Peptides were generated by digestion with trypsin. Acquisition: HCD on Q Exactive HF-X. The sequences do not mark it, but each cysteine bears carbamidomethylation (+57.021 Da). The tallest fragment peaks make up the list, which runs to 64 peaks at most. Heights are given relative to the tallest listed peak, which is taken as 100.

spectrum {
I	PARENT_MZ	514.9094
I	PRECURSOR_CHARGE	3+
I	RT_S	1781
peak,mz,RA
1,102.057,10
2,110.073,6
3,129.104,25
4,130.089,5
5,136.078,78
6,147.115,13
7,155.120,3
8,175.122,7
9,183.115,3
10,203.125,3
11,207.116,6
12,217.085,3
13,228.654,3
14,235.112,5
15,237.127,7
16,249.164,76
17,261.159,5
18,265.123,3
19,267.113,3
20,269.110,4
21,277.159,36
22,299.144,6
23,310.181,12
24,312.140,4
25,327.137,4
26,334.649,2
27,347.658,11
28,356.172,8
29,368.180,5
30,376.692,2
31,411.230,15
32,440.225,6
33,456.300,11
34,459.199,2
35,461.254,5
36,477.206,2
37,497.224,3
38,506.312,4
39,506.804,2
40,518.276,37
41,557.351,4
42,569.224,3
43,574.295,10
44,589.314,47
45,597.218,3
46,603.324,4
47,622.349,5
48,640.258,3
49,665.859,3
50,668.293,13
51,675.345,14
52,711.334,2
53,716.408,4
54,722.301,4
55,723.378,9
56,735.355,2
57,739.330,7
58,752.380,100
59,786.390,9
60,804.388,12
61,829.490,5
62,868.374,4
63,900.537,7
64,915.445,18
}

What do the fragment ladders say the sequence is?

The precursor m/z of 514.9094 at charge 3+ translates to a neutral mass of 1541.706 Da.

Here is the y series, read from the C-terminus and starting from water plus a proton (19.018):
y1 147.115: +128.097 = K
y2 310.181: +163.066 = Y
y3 411.230: +101.049 = T
y4 574.295: +163.065 = Y
y5 675.345: +101.050 = T
y6 804.388: +129.043 = E
Last y ion to whole peptide (MH+): 738.33 = residues not identified by this step

b series, read from the N-terminus, beginning at a proton (1.007):
b ion 368.180: +367.173 = residues not identified by this step
b ion 497.224: +129.044 = E
b ion 668.293: +171.069 = possibly G + N (order not shown)
b ion 739.330: +71.037 = A
b ion 868.374: +129.044 = E

So far the sequence reads <gap 367.173>E<gap 171.069>AETYTYK, with masses in place of the unread parts.

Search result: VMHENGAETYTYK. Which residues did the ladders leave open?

367.173 Da is VMH, whose residues add up to 367.168.
171.069 Da is NG, whose residues add up to 171.064.
The peptide's calculated mass is 1541.682 Da.

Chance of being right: 99%
Labelled peaks:
ion	m/z
y1	147.12
y2	310.18
y3	411.23
y4	574.30
y5	675.35
y6	804.39
b3	368.18
b4	497.22
b6	668.29
b6++	334.65
b7	739.33
b8	868.37
y1-H2O	129.10
y1-NH3	130.09
b7-NH3	722.30
a2	203.13
a7	711.33
immonium E	102.06
immonium H	110.07
immonium Y	136.08